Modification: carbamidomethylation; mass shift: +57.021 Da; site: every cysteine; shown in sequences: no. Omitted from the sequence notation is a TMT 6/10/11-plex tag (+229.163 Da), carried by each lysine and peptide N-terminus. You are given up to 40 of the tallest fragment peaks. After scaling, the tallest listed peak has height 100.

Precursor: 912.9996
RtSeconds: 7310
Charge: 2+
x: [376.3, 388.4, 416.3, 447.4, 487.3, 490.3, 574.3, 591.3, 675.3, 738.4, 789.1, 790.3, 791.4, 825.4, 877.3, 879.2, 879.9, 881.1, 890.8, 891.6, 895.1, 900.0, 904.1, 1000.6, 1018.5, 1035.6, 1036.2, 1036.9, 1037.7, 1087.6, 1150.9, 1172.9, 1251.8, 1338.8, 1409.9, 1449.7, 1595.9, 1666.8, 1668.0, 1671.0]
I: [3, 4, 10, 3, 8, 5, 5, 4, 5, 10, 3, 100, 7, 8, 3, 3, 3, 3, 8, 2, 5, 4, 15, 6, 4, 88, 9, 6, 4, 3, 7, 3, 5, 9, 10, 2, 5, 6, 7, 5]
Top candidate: WASTDPLSFTNK
Probability correct: 99%
Formula: C78[13C]8H131N17[15N]2O24
Mass error: +1.3 ppm
Explained intensity: 77%
Bonds covered: 10 of 11
Protein: PH domain-containing protein (PAPYR_10496, A0ABQ8U5X4)
Organism: Paratrimastix pyriformis
Measured neutral mass: 1823.985 Da
Stretches of unproven order: P6-L7
Annotated peaks:
mz,ion
376.3,y1
416.3,b1
487.3,b2
490.3,y2
574.3,b3
591.3,y3
675.3,b4
738.4,y4
790.3,b5
791.4,b5+i
825.4,y5
904.1,p-18^2
1000.6,b7
1018.5,y7-17
1035.6,y7
1087.6,b8
1251.8,y9
1338.8,y10
1409.9,y11
1449.7,b11

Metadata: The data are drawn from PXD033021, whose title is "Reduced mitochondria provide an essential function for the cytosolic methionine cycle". Derived from Paratrimastix pyriformis. Experimental condition: material: cells; tmt channels: differential centrifugation subcellular fractions (LOPIT). Enzyme: trypsin. Acquisition details: instrument Orbitrap Fusion, fragmentation CID. The fragment scans are low resolution (about ±0.5 m/z).